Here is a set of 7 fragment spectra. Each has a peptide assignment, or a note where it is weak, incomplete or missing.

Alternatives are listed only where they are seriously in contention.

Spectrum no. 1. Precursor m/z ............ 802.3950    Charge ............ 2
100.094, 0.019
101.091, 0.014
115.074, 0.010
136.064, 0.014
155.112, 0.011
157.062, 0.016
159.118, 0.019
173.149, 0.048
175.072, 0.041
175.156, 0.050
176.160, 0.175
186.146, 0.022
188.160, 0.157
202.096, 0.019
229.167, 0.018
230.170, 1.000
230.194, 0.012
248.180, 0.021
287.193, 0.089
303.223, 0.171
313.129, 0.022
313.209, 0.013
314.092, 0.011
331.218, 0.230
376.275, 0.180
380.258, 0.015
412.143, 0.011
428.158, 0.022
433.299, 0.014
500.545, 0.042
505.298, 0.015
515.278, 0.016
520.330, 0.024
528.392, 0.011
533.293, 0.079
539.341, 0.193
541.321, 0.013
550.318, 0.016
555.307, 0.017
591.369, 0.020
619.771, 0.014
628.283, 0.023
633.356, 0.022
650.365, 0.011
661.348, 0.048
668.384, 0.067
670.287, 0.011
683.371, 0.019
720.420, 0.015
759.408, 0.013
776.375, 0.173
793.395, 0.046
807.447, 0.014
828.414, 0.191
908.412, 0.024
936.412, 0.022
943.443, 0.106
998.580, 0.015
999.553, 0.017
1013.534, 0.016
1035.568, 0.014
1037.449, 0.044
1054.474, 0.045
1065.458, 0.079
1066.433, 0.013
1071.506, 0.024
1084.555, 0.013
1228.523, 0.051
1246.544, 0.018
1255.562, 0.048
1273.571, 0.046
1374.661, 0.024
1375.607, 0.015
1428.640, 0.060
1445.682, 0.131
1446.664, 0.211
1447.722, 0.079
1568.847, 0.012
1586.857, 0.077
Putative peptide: [TMT6plex]-TW[Oxidation]QDC[Carbamidomethyl]EYK[TMT6plex]
Confidence: 90%
Mods: a TMT 6/10/11-plex tag on the N-terminus, oxidation on W2, carbamidomethylation on C5 and a TMT 6/10/11-plex tag on K8; Chemical formula: C65[13C]8H108N14[15N]2O22S; Calculated monoisotopic mass: 1602.7754 Da; Bonds covered: 7 of 7; Neutral mass: 1602.775 Da
Ions assigned:
230.170 → cleaved tag
331.218 → b1
539.341 → y2
828.414 → y4
376.275 → y1
776.375 → b4
303.223 → a1
943.443 → y5
1065.458 → b6
533.293 → b2
668.384 → y3
1228.523 → b7
661.348 → b3
1255.562 → y7-H2O
1273.571 → y7
793.395 → precursor-H2O(2+)
1054.474 → y6-NH3
908.412 → a5
1071.506 → y6
628.283 → y7-H2O(2+)
633.356 → a3
936.412 → b5
515.278 → b2-H2O
505.298 → a2
650.365 → y3-H2O

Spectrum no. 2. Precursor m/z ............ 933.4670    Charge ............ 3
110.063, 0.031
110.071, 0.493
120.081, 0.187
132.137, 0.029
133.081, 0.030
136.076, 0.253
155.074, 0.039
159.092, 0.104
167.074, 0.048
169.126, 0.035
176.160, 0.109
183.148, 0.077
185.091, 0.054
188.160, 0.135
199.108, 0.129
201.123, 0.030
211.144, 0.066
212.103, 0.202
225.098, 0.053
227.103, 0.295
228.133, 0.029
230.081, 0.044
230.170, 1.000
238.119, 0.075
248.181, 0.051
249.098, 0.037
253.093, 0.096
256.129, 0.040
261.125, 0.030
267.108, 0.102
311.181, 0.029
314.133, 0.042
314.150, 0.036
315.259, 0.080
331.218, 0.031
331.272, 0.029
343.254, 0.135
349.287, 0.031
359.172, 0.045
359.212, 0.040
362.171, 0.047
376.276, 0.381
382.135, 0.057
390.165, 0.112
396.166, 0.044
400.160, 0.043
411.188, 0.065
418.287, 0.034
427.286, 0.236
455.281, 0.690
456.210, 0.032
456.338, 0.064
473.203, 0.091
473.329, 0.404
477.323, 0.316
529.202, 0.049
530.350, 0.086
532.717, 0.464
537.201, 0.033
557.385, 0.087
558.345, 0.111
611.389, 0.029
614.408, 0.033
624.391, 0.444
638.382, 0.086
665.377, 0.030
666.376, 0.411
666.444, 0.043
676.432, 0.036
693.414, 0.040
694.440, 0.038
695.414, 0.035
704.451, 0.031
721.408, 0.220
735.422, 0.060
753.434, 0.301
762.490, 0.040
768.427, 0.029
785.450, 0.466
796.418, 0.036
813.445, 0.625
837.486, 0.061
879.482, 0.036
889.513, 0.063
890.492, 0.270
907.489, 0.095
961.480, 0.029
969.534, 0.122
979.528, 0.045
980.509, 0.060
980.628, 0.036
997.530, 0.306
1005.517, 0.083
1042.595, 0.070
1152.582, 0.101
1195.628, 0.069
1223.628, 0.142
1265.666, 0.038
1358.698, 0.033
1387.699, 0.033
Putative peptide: [TMT6plex]-PQPNFPSPEYM[Oxidation]IFDHEFTK[TMT6plex]
Confidence: 99%
Mods: a TMT 6/10/11-plex tag on the N-terminus, oxidation on M11 and a TMT 6/10/11-plex tag on K19; Chemical formula: C125[13C]8H190N26[15N]2O36S; Calculated monoisotopic mass: 2797.3827 Da; Bonds covered: 13 of 18; Neutral mass: 2797.379 Da
Ions assigned:
230.170 → cleaved tag
455.281 → b2
813.445 → b5
110.071 → imm. H
785.450 → a5
624.391 → y3
666.376 → b4
376.276 → y1
477.323 → y2
997.530 → b7
753.434 → y4
227.103 → internal PE
890.492 → y5
136.076 → imm. Y
427.286 → a2
212.103 → internal PN
120.081 → imm. F
1223.628 → b9
199.108 → internal PE-CO
969.534 → a7
390.165 → internal PEY
267.108 → internal HE
1152.582 → y7
253.093 → internal DH
638.382 → a4
1005.517 → y6
1195.628 → a9
411.188 → internal PSPE
980.509 → b7-NH3
735.422 → y4-H2O
382.135 → internal DHE
185.091 → internal PS
225.098 → internal DH-CO
529.202 → internal FDHE
359.172 → internal PNF
979.528 → b7-H2O
400.160 → internal FDH
314.133 → internal SPE
1265.666 → y8
249.098 → internal HE-H2O
796.418 → b5-NH3
537.201 → internal PEYM[Oxidation]
261.125 → internal M[Oxidation]I

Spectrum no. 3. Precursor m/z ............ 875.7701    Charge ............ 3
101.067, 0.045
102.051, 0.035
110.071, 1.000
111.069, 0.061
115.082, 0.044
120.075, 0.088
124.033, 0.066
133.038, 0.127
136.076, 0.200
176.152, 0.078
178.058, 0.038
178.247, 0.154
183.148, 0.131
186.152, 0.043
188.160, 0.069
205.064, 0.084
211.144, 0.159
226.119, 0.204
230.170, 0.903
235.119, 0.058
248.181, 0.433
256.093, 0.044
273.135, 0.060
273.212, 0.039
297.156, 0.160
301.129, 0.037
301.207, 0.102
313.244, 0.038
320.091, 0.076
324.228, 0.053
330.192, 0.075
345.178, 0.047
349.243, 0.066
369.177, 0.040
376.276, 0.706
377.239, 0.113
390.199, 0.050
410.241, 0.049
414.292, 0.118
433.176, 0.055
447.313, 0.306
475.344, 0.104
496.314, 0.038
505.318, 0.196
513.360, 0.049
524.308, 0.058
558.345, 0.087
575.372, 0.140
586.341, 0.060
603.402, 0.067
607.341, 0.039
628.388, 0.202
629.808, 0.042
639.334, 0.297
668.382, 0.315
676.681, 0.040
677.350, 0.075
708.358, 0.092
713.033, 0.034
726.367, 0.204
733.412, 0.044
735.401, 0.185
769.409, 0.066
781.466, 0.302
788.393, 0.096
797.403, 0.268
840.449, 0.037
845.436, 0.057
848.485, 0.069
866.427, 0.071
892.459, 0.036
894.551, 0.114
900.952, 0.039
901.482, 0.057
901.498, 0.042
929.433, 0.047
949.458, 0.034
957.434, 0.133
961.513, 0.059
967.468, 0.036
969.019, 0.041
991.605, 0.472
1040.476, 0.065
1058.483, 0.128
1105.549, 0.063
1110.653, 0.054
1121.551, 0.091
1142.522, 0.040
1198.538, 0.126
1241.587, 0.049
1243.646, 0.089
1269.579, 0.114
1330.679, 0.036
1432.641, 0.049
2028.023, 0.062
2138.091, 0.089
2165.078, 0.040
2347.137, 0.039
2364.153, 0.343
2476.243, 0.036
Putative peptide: [TMT6plex]-FFDSAC[Carbamidomethyl]TM[Oxidation]GAYHPLLYEK[TMT6plex] as its M+1 isotope
Confidence: 95%
Mods: a TMT 6/10/11-plex tag on the N-terminus, carbamidomethylation on C6, oxidation on M8 and a TMT 6/10/11-plex tag on K18; Chemical formula: C115[13C]8H180N24[15N]2O33S2; Calculated monoisotopic mass: 2623.2857 Da; Bonds covered: 13 of 17; Neutral mass: 2624.288 Da (M+1 peak)
Ions assigned:
110.071 → imm. H
230.170 → cleaved tag
376.276 → y1
991.605 → y6
668.382 → y3
781.466 → y4
639.334 → b3
797.403 → b5
726.367 → b4
136.076 → imm. Y
505.318 → y2
957.434 → b6
1058.483 → b7
1198.538 → b9-CH4SO
894.551 → y5
1269.579 → b10-CH4SO
377.239 → b1
708.358 → b4-H2O
349.243 → a1
769.409 → a5
1040.476 → b7-H2O
524.308 → b2
1110.653 → y7-H2O
324.228 → internal PLL
1432.641 → b11-CH4SO
929.433 → a6

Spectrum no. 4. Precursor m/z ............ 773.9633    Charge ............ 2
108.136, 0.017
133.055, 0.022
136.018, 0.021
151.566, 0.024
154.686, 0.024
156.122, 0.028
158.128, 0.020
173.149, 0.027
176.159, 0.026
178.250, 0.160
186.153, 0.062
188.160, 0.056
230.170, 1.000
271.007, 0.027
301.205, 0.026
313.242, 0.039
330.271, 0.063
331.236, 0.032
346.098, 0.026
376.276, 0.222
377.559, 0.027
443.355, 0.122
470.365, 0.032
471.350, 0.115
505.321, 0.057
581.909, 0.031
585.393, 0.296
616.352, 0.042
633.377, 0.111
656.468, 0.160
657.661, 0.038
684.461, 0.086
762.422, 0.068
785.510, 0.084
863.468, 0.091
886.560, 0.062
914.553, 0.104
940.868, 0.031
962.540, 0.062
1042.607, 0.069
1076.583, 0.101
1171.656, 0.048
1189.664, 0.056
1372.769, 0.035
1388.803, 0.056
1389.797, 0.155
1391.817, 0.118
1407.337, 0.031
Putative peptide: K[TMT6plex]LNVTEQEK[TMT6plex]
Confidence: 80%
Also possible: [TMT6plex]-KLNVTEQEK[TMT6plex], probability 20%
The fragments leave the site open.
Neutral mass: 1545.912 Da
Ions assigned for the first candidate:
230.170 → cleaved tag
585.393 → b3
376.276 → y1
656.468 → a4
443.355 → a2
471.350 → b2
633.377 → y3
914.553 → b6
1076.583 → y7
863.468 → y5
684.461 → b4
785.510 → b5
1042.607 → b7
762.422 → y4
330.271 → a1
886.560 → a6
962.540 → y6
505.321 → y2
1189.664 → y8
1171.656 → b8
616.352 → y3-NH3

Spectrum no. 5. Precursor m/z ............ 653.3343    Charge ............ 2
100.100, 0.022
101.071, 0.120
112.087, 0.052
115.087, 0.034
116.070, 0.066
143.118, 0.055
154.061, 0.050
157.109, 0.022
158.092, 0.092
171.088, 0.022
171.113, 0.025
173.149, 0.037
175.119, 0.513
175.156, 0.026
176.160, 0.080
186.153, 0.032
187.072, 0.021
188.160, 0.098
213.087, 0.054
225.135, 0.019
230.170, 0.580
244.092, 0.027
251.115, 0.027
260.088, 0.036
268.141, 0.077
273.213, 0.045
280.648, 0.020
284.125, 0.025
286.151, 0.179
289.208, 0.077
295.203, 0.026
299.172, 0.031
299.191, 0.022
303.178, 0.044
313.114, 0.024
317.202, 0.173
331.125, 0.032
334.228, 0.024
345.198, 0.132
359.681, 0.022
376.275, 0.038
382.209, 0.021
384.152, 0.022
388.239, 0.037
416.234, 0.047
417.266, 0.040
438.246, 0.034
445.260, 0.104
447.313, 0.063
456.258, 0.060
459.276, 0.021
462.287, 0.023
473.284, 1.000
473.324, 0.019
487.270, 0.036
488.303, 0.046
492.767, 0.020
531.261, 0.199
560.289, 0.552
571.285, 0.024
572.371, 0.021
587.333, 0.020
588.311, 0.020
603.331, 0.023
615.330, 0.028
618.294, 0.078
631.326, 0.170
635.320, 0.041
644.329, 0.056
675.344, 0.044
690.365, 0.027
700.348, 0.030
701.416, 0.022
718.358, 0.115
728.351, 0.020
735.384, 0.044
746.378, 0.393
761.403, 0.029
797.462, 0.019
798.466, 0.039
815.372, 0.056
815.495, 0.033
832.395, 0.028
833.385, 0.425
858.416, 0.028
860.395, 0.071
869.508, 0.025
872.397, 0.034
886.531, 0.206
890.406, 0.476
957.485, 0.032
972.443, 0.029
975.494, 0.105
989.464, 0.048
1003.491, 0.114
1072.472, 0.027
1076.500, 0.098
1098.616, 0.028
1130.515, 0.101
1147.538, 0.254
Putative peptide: [TMT6plex]-SQDASDGLQR
Confidence: 99%
Mods: a TMT 6/10/11-plex tag on the N-terminus; Chemical formula: C49[13C]4H89N16[15N]O21; Calculated monoisotopic mass: 1304.6523 Da; Bonds covered: 9 of 9; Neutral mass: 1304.654 Da
Ions assigned:
473.284 → y4
230.170 → cleaved tag
560.289 → b3
175.119 → y1
890.406 → b7
833.385 → b6
746.378 → y7
286.151 → y2-NH3
317.202 → b1
631.326 → b4
101.071 → imm. Q
718.358 → b5
1003.491 → b8
975.494 → a8
445.260 → b2
158.092 → y1-NH3
289.208 → a1
456.258 → y4-NH3
815.372 → b6-H2O
644.329 → precursor-H2O(2+)
143.118 → internal GL-CO
112.087 → imm. R-NH3
989.464 → y9
675.344 → y6
303.178 → y2
417.266 → a2
260.088 → internal SDG
872.397 → b7-H2O
331.125 → internal ASDG
299.172 → internal GLQ
700.348 → b5-H2O
972.443 → y9-NH3
690.365 → a5
244.092 → internal QD
171.113 → internal GL
571.285 → y5-NH3
603.331 → a4
157.109 → y1-H2O
187.072 → internal DA
588.311 → y5

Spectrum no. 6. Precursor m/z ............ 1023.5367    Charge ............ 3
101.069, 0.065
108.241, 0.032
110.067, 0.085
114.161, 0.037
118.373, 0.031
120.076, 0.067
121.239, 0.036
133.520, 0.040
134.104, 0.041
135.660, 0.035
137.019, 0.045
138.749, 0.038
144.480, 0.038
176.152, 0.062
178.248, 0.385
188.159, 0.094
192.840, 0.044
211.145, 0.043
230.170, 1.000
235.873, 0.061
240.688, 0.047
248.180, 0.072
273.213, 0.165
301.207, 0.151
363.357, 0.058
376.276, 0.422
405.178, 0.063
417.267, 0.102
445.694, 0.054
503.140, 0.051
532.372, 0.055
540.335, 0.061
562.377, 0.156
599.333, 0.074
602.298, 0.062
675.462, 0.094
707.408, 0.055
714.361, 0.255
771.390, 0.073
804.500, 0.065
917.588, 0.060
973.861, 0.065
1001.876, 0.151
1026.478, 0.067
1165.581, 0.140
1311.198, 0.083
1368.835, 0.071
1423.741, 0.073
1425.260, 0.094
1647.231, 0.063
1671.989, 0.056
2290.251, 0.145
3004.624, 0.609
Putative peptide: [TMT6plex]-AM[Oxidation]SQ[Deamidated]DGASQFQEVIRQELELSVK[TMT6plex]
Confidence: 30%
Also possible: [TMT6plex]-AM[Oxidation]SQDGASQFQ[Deamidated]EVIRQELELSVK[TMT6plex], probability 30%; [TMT6plex]-AM[Oxidation]SQDGASQ[Deamidated]FQEVIRQELELSVK[TMT6plex], probability 25%
Neutral mass: 3067.588 Da
Ions assigned for the first candidate:
230.170 → cleaved tag
376.276 → y1
273.213 → a1
562.377 → y3
301.207 → b1
2290.251 → y18
675.462 → y4
1311.198 → y21(2+)
804.500 → y5
405.178 → internal FQE
917.588 → y6
1671.989 → y12

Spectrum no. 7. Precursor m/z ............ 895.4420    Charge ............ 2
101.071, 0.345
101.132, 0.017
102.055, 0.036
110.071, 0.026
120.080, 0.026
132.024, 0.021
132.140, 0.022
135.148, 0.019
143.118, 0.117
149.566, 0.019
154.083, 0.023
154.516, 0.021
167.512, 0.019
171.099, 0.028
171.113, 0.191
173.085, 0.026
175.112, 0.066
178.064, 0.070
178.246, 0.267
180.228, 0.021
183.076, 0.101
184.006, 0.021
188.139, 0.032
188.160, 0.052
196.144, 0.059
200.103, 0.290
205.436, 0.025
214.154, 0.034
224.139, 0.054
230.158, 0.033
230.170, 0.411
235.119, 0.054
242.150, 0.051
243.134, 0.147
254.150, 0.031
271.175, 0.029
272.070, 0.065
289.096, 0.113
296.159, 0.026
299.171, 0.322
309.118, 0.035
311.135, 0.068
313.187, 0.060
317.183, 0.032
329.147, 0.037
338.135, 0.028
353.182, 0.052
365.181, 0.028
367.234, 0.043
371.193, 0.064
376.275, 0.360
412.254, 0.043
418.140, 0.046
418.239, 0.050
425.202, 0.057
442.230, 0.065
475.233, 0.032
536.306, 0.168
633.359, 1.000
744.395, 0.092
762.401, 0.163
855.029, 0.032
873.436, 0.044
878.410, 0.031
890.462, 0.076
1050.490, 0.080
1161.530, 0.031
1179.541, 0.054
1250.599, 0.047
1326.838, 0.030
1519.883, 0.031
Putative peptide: VAQLEAQC[Carbamidomethyl]QEPC[Carbamidomethyl]K[TMT6plex]
Confidence: 99%
Mods: carbamidomethylation on C8, carbamidomethylation on C12 and a TMT 6/10/11-plex tag on K13; Chemical formula: C71[13C]4H125N20[15N]O25S2; Calculated monoisotopic mass: 1788.8701 Da; Bonds covered: 9 of 12; Neutral mass: 1788.869 Da
Ions assigned:
633.359 → y3
230.170 → cleaved tag
376.275 → y1
101.071 → imm. Q
299.171 → b3
200.103 → internal AQ
171.113 → b2
536.306 → y2
762.401 → y4
243.134 → internal LE
143.118 → a2
289.096 → internal QC[Carbamidomethyl]
744.395 → y4-H2O
1050.490 → y6
890.462 → y5
311.135 → internal EAQ-H2O
442.230 → internal AQLE
371.193 → internal QLE
313.187 → internal AQL
353.182 → internal QLE-H2O
242.150 → internal QL
418.140 → internal C[Carbamidomethyl]QE
873.436 → y5-NH3
412.254 → b4
329.147 → internal EAQ
102.055 → imm. E
214.154 → internal QL-CO
1161.530 → y7-NH3
271.175 → a3

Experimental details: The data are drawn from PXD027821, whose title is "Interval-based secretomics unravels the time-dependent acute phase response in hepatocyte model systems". In terms of species, the sample is from Homo sapiens. The digest was prepared with trypsin. For these measurements the instrument was Q Exactive.